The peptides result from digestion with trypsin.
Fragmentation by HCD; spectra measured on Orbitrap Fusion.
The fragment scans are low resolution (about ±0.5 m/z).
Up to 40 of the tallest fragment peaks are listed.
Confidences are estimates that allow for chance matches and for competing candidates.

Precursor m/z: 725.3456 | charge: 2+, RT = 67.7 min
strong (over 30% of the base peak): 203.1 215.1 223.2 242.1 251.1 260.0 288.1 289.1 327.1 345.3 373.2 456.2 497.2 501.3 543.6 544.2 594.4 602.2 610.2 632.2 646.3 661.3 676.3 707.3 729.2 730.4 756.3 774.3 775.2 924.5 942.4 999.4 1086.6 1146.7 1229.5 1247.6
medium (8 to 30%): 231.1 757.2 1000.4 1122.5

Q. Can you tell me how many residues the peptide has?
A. It has 15 residues.

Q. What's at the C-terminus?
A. A, alanine.

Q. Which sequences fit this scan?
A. DSGLQTGDPAGFTLA [99%]

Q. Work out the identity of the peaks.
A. y_7 (676.3); y_13 (1247.6); b_3 (260.0); b_4 (373.2); b_5 (501.3); b_6 (602.2); b_8 (774.3); b_10 (942.4); b_11 (999.4); b_12 (1146.7); b_3-H2O (242.1); b_8-H2O (756.3); b_10-H2O (924.5); y_2 or b_2 (203.1); b_8-H2O iso1 (757.2); b_11 iso1 (1000.4)

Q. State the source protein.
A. Photosystem I reaction center subunit psaK, chloroplastic (PSAK, Q9SUI5), residues 90 to 104 (other genes whose proteins hold it: 3).